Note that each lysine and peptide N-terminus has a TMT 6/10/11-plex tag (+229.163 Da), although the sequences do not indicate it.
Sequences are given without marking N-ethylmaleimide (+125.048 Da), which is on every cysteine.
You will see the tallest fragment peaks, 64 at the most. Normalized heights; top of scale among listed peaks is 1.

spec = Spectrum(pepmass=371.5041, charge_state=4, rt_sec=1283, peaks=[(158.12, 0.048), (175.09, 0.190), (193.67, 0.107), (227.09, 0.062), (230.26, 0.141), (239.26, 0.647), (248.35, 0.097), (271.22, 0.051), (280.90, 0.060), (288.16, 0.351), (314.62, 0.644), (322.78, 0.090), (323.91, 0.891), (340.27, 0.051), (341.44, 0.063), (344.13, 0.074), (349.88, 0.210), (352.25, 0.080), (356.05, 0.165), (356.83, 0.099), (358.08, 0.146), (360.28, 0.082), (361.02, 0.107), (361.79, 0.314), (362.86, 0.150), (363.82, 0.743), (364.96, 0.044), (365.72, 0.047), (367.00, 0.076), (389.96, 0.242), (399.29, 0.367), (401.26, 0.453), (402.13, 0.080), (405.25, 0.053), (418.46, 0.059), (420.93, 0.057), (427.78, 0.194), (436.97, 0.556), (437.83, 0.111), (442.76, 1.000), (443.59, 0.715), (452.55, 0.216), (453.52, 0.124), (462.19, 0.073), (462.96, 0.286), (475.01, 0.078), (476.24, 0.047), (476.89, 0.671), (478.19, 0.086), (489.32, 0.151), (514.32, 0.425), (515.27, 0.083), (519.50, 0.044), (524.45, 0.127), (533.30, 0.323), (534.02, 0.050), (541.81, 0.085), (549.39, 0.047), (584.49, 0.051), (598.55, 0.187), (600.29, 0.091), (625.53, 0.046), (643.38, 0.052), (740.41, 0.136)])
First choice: RKPELILR
Probability: 65%
Other contenders: RKPEIILR (35%)
These differ only by I and L, which have the same mass.
Neutral mass: 1481.987 Da
Peak identities under the best match: 158.12 (y1-NH3), 175.09 (y1), 193.67 (b1²⁺), 271.22 (y2-NH3), 288.16 (y2), 323.91 (b4³⁺), 361.79 (b5³⁺ or y6-H2O²⁺), 399.29 (b6³⁺), 401.26 (y3), 402.13 (y3 isotope), 420.93 (b3²⁺), 436.97 (b7³⁺), 514.32 (y4), 515.27 (y4 isotope), 541.81 (b5²⁺), 549.39 (y7²⁺), 598.55 (b6²⁺), 643.38 (y5), 740.41 (y6)

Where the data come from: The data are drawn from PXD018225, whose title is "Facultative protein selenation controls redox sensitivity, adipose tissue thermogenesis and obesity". Sample: Mus musculus. Proteins were digested with trypsin. Acquisition: CID on LTQ Orbitrap Velos. Fragment m/z values are accurate only to about 0.5.